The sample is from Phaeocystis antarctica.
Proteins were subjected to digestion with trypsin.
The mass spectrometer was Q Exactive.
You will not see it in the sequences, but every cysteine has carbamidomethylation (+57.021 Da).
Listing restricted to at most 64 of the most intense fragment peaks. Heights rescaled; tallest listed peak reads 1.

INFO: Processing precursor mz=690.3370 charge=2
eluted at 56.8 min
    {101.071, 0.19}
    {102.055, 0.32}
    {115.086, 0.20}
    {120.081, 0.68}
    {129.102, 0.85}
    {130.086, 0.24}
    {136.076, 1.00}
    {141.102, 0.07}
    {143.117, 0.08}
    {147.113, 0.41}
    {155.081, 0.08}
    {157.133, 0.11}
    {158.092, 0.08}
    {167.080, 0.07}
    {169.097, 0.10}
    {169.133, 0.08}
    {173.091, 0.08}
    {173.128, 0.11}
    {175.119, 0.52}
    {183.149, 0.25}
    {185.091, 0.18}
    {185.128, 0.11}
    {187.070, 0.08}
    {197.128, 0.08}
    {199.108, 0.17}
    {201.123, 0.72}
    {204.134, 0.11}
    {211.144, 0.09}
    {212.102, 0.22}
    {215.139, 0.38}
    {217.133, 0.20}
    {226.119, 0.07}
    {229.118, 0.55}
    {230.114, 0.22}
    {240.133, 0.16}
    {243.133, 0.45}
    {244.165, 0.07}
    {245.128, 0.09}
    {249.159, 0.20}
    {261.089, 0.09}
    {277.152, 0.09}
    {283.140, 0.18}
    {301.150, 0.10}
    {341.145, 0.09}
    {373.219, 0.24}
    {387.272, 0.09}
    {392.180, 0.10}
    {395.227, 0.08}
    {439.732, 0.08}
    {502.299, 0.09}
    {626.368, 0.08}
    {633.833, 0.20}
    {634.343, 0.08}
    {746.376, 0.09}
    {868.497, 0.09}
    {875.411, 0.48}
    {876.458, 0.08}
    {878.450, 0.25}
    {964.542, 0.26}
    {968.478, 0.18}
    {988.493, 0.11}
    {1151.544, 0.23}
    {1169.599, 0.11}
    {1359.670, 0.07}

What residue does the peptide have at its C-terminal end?
Arginine, R.

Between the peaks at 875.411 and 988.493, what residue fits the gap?
The match is leucine or isoleucine (L/I): gap 113.082, residue mass 113.084.

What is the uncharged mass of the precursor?
Multiplying (m/z − 1.00728) by 2 gives a neutral mass of 1378.659 Da.

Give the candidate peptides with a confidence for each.
VEYLEEDDIVR
Estimated confidence: almost certain, 99%

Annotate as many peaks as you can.
Imm-E 102.055
Imm-Y 136.076
y1-NH3 158.092
y1 175.119
a2 201.123
b2 229.118
y3 387.272
b3 392.180
y4 502.299
y7 875.411
y8 988.493

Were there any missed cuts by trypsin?
The peptide contains none.